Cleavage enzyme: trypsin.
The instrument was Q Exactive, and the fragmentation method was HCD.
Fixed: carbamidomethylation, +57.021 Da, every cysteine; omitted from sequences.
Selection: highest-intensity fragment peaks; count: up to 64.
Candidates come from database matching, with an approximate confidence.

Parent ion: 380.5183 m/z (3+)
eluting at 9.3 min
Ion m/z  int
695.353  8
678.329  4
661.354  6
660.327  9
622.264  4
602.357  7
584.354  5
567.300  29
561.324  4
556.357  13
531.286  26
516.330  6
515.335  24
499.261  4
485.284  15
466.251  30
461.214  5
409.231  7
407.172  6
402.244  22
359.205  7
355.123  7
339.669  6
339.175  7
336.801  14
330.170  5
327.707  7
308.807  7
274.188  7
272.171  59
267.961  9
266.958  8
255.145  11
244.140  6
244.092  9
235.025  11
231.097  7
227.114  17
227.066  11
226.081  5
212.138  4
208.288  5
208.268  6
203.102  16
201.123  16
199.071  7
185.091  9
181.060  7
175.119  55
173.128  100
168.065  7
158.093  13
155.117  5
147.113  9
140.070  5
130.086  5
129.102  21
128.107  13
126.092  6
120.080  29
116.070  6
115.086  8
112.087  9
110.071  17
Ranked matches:
#1 TVEDQTGHPR - very high
Molecular formula: C46H74N16O18; Precursor mass error: -3.2 ppm; Backbone bonds with an ion: 7 of 9; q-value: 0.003; Neutral mass: 1138.533 Da; Stretches of unproven order: T1-V2, E3-D4
Explained peaks: imm. H 110.071 | imm. R-NH3 112.087 | y1-NH3 158.093 | a2 173.128 | y1 175.119 | b2 201.123 | internal DQ 244.092 | y2-NH3 255.145 | y2 272.171 | y6-H2O++ 339.175 | y6-NH3++ 339.669 | y3 409.231 | y8-H2O++ 461.214 | y4 466.251 | y5 567.300 | y6-NH3 678.329 | y6 695.353